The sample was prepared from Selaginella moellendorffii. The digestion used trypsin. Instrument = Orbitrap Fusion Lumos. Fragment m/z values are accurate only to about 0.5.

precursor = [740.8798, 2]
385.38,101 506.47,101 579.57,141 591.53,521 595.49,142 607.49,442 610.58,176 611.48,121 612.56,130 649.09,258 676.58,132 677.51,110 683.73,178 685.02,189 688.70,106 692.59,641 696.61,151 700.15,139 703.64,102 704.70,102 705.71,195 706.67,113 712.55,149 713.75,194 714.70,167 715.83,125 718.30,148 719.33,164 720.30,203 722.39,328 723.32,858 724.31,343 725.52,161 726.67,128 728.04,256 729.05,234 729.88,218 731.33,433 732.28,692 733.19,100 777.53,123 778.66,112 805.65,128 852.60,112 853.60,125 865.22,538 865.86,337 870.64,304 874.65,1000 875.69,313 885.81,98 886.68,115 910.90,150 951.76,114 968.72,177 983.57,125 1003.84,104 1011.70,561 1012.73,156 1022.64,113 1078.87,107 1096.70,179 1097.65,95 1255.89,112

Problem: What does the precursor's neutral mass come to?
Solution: Evaluating 2 × (m/z − 1.00728) gives 1479.745 Da.

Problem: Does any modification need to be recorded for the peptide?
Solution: None.

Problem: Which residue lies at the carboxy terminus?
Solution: Lysine, written K.

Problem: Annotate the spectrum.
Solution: 874.65 -> y8 or b9, 732.28 -> precursor-H2O 2+, 1011.70 -> y9, 591.53 -> y11 2+, 607.49 -> b6 or y5, 649.09 -> y12 2+, 705.71 -> y13 2+, 1012.73 -> y9 iso1, 579.57 -> a6, 676.58 -> a7, 777.53 -> y7, 506.47 -> y9 2+

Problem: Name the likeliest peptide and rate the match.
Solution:
- ALDGIHPGLEEAMK (0.99)

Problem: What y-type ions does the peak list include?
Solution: y7, y9, y11, y12 and y13.

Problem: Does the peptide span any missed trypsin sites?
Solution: No site was missed.

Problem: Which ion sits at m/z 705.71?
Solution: The ion y13 2+ gives the peak at m/z 705.71; it corresponds to the last 13 residues (LDGIHPGLEEAMK), charge 2+.